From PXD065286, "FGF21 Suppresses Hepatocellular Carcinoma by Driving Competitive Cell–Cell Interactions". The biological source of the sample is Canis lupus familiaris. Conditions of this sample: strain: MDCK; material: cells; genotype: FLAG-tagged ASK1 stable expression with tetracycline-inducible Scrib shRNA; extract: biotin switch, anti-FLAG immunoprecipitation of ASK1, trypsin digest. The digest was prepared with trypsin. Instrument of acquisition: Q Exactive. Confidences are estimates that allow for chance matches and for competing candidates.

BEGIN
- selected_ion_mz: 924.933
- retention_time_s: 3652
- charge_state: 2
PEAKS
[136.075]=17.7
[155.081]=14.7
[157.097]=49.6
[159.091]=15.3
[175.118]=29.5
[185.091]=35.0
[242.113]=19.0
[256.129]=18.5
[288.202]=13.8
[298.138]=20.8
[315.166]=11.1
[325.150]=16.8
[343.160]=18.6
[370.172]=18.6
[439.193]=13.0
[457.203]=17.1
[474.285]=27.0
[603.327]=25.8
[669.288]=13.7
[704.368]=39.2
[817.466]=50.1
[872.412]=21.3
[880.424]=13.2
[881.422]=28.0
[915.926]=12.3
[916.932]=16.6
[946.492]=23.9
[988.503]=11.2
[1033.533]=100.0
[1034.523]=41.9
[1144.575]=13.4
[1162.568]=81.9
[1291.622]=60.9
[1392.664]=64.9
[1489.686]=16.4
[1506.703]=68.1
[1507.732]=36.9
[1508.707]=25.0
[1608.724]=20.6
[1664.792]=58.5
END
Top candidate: SPGTNTEESELTEWLR
Confidence in the match: 0.99
Alternatives: none close
Monoisotopic mass: 1847.8537 Da
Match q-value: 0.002
From protein: mitogen-activated protein kinase kinase kinase (MAP3K5, A0A8C0M897)
Residues: 1295-1310
Protein's organism: Canis lupus
Measured neutral mass: 1847.851 Da
Residues the ladder does not order: none
Marked peaks: y1 175.118; y2 288.202; y3 474.285; y4 603.327; y5 704.368; y6 817.466; y7 946.492; y8 1033.533; y9 1162.568; y10 1291.622; y11 1392.664; y12 1506.703; y14 1664.792; y15^2+ 881.422; b2 185.091; b3 242.113; b4 343.160; b5 457.203; y9-18 1144.575; y12-17 1489.686; y15-18^2+ 872.412; b4-18 325.150; b5-18 439.193; b7-18 669.288; a2 157.097; a4 315.166; precursor-18^2+ 915.926; internal-PG 155.081; internal-PGT 256.129; internal-PGTN 370.172; immonium W 159.091